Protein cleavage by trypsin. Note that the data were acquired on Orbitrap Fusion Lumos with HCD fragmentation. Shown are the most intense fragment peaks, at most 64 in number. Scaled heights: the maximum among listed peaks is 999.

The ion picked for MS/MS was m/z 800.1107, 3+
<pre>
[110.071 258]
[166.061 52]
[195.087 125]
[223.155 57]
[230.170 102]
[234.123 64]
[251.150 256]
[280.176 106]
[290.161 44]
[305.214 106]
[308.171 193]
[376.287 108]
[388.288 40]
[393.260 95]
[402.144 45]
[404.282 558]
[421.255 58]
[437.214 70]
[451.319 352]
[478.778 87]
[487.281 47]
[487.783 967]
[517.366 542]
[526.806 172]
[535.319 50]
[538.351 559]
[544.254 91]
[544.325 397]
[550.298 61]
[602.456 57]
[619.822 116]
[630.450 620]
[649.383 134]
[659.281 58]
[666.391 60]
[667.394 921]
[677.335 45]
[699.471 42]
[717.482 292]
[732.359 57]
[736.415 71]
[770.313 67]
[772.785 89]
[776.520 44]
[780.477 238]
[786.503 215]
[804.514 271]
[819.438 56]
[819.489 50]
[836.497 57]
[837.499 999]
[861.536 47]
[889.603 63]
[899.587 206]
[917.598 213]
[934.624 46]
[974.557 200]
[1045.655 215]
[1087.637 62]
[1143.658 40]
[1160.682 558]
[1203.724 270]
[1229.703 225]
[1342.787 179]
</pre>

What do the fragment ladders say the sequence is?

The 3+ precursor ion, m/z 800.1107, has neutral mass 2397.310 Da.

For the y series, read from the C-terminus and start from water plus a proton (19.018):
y1 451.319: +432.301 = K(+304.21)
y2 538.351: +87.032 = S
y3 667.394: +129.043 = E
y4 780.477: +113.083 = L/I
y5 837.499: +57.022 = G
y6 974.557: +137.058 = H
y7 1087.637: +113.080 = L/I
Last y ion to whole peptide (MH+): 1310.68 = residues left unassigned

b series read N-terminus first; origin at a proton (1.007):
b1 404.282: +403.275 = V with the terminal +304.21
b2 517.366: +113.084 = L/I
b3 630.450: +113.084 = L/I
b4 717.482: +87.032 = S
b5 804.514: +87.032 = S
b6 917.598: +113.084 = L/I
b7 1045.655: +128.057 = Q
b8 1160.682: +115.027 = D

b 1160.682 plus y 1087.637 differs from the neutral mass plus two protons by 151.01 = C(+47.98)

Record: peptide [TMTpro]-VLISSLQDC[Trioxidation]LHGIESK[TMTpro], matched; mass 2397.307 Da, calculated. The steps do not tell L from I, so the letters chosen there are not shown by the ladders.

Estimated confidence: fairly confident, 90%
Fragment assignments: immonium H (110.071), HG internal (195.087), LH-CO internal (223.155), LH internal (251.150), cleaved tag (305.214), LHG internal (308.171), a1+ (376.287), C[Trioxidation]LH internal (402.144), b1+ (404.282), LHGI internal (421.255), HGIE internal (437.214), y1+ (451.319), y6-H2O++ (478.778), y6++ (487.783), b2+ (517.366), y7-H2O++ (535.319), y2+ (538.351), y7++ (544.325), a3+ (602.456), y8++ (619.822), b3+ (630.450), y3-H2O+ (649.383), y3+ (667.394), y9++ (677.335), b4-H2O+ (699.471), b4+ (717.482), y10-H2O++ (732.359), a5+ (776.520), y4+ (780.477), b5-H2O+ (786.503), b5+ (804.514), y5-H2O+ (819.489), y5+ (837.499), a6+ (889.603), b6-H2O+ (899.587), b6+ (917.598), y6+ (974.557), b7+ (1045.655), y7+ (1087.637), b8-NH3+ (1143.658), b8+ (1160.682)